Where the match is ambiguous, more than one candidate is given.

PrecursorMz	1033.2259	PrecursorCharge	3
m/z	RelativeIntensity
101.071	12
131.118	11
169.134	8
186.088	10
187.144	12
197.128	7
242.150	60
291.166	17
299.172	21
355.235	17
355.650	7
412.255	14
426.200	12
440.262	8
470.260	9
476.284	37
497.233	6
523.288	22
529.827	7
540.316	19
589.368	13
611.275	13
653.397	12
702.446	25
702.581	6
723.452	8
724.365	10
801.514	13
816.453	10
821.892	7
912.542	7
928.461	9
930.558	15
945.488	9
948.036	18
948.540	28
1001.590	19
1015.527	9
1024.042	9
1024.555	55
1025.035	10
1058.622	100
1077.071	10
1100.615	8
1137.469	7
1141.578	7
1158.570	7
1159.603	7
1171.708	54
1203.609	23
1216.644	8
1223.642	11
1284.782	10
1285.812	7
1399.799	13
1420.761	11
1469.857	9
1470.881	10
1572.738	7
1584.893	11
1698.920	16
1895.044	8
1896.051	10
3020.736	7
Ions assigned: Imm-Q = 101.07, int. PV-28 = 169.13, int. GQ = 186.09, int. PV = 197.13, b2 = 242.15, y3 = 291.17, int. QLG = 299.17, b3 = 355.24, b4 = 412.26, int. PVND = 426.20, y4 = 476.28, int. PVNDA = 497.23, b5-17 = 523.29, b5 = 540.32, y5 = 589.37, int. PVNDAN = 611.28, b6 = 653.40, y6 = 702.45, y7 = 801.51, b7 = 816.45, y8-18 = 912.54, b8-17 = 928.46, y8 = 930.56, b8 = 945.49, y18^2 = 948.04, y18^2 isotope = 948.54, y9 = 1001.59, b9-17 = 1015.53, y20-18^2 = 1024.56, y20-17^2 = 1025.04, y10 = 1058.62, y21^2 = 1077.07, y11 = 1171.71, b11 = 1203.61, y12 = 1284.78, y14 = 1469.86, y15 = 1584.89, y16 = 1698.92, y18 = 1895.04, y18 isotope = 1896.05
Peptide call: LQLGQLYESGNPVNDANLLGAEVLIK(+57.02)GSK - moderate, 75% / another sequence or form - very weak, 25%

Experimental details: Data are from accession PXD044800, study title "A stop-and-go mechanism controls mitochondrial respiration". Derived from Saccharomyces cerevisiae. The sample: material: mitochondria. enzyme=trypsin. Measured on Orbitrap Exploris 480.